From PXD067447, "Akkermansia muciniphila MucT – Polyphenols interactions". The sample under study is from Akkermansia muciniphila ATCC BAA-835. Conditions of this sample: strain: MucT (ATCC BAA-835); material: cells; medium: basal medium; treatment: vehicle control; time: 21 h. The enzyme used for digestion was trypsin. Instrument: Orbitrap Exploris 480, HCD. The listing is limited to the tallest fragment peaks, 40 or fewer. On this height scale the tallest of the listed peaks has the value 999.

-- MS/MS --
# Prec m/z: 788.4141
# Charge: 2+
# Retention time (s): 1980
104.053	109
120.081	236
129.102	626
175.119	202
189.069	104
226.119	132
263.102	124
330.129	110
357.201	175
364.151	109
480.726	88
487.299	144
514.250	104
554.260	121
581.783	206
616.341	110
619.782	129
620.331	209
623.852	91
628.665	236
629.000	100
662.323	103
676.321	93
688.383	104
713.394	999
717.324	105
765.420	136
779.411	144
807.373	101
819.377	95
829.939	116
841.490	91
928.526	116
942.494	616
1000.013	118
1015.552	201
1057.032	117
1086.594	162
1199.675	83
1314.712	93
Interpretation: AEEIALLTDMASRR
ID confidence: 90%
PTMs: none | Chemical formula: C65H114N20O23S | Precursor error: +3.2 ppm | Neutral mass: 1574.814 Da | Order not shown by the fragments: A1-E3, I4-A5, L6-D9, M10-R13
Fragment matches:
- 104.053: Imm-M
- 175.119: y1
- 330.129: b3
- 514.250: b5
- 620.331: y5
- 623.852: y11^2+
- 779.411: p-H2O^2+
- 819.377: y7-NH3
Likely interfering peptide: MGVKDADKDFMIFDTLNDPQESKDLASSKPELQAR, charge 5, m/z 788.79; its peaks: b2 189.069, y4 487.299, y5 616.341, y6 713.394, b7 717.324, y7 841.490, y8 928.526, y9 1015.552, y10 1086.594, y11 1199.675